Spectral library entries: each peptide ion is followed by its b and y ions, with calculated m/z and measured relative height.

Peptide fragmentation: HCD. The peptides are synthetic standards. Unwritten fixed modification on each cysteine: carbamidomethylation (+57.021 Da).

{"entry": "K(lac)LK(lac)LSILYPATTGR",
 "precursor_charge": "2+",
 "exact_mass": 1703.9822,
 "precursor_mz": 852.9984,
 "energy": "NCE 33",
 "mz_values": [175.119, 232.140, 314.207, 333.188, 434.236, 514.324, 602.326, 627.408, 765.389, 878.473, 991.557, 1078.589, 1191.673, 1391.789, 1504.873],
 "intensity_values": [11, 3, 36, 3, 5, 84, 58, 12, 43, 43, 28, 100, 69, 46, 6],
 "ion": ["y1", "y2", "b2", "y3", "y4", "b3", "y6", "b4", "y7", "y8", "y9", "y10", "y11", "y12", "y13"]}

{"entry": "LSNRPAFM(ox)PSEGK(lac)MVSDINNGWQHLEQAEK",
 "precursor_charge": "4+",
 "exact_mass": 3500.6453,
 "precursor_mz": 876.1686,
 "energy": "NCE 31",
 "mz_values": [147.113, 201.123, 276.155, 315.166, 359.193, 390.196, 393.716, 409.204, 467.234, 471.267, 475.251, 515.761, 559.277, 584.791, 604.294, 623.303, 639.357, 652.309, 670.323, 683.664, 717.378, 727.345, 752.367, 783.887, 786.426, 824.720, 841.400, 854.437, 857.071, 884.916, 933.461, 934.450, 982.495, 999.971, 1030.514, 1117.546, 1128.539, 1130.194, 1168.575, 1193.061, 1225.596, 1285.103, 1303.610, 1339.639, 1453.682, 1503.726, 1566.766, 1681.793, 1768.825],
 "intensity_values": [57, 23, 22, 29, 6, 5, 10, 1, 72, 27, 19, 8, 15, 6, 13, 4, 6, 1, 2, 9, 23, 36, 25, 17, 27, 10, 24, 35, 32, 42, 100, 62, 7, 49, 10, 2, 44, 13, 7, 4, 6, 3, 10, 27, 20, 2, 2, 2, 2],
 "ion": ["y1", "b2", "y2", "b3", "y6²⁺", "y9³⁺", "b7²⁺", "y10³⁺", "b8²⁺", "b4", "y4", "b9²⁺", "b10²⁺", "y9²⁺", "y5", "y16³⁺", "b6", "b12²⁺", "y11²⁺", "b18³⁺", "y6", "y12²⁺", "b13²⁺", "y13²⁺", "b7", "y21³⁺", "y14²⁺", "y7", "y22³⁺", "y15²⁺", "b8", "y16²⁺", "y8", "y17²⁺", "b9", "b10", "y19²⁺", "y29³⁺", "y9", "y20²⁺", "y10", "y22²⁺", "b12", "y11", "y12", "b13", "y13", "y14", "y15"]}

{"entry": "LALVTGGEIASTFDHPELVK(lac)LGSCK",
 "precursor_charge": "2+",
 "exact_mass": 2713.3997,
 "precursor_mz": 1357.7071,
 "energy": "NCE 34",
 "mz_values": [147.113, 185.128, 298.213, 397.281, 451.197, 741.414, 1204.639],
 "intensity_values": [6, 100, 82, 15, 18, 14, 9],
 "ion": ["y1", "b2", "b3", "b4", "y4", "b8", "b23²⁺"]}

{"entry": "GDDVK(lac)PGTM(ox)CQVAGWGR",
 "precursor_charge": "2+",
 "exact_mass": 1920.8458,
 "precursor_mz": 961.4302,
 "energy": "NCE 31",
 "mz_values": [173.056, 175.119, 232.140, 288.083, 387.151, 418.220, 475.241, 495.216, 540.739, 546.278, 587.267, 619.774, 645.347, 684.320, 688.795, 741.341, 773.405, 842.389, 989.424, 1238.541, 1335.593, 1376.582, 1504.641],
 "intensity_values": [7, 17, 54, 100, 64, 12, 32, 1, 3, 49, 40, 3, 17, 2, 4, 3, 6, 4, 1, 3, 2, 4, 2],
 "ion": ["b2", "y1", "y2", "b3", "b4", "y3", "y4", "b9²⁺", "y9²⁺", "y5", "b5", "y11²⁺", "y6", "b6", "b12²⁺", "b7", "y7", "b8", "b9", "y11", "y12", "b12", "b14"]}

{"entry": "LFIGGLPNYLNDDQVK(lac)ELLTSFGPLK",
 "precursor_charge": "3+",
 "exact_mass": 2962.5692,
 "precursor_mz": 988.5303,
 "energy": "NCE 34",
 "mz_values": [147.113, 260.197, 261.160, 357.250, 414.271, 488.287, 561.340, 601.371, 648.372, 749.419, 862.503, 975.587, 1104.630, 1304.746],
 "intensity_values": [48, 33, 79, 80, 100, 66, 53, 36, 62, 84, 83, 89, 81, 51],
 "ion": ["y1", "y2", "b2", "y3", "y4", "b5", "y5", "b6", "y6", "y7", "y8", "y9", "y10", "y11"]}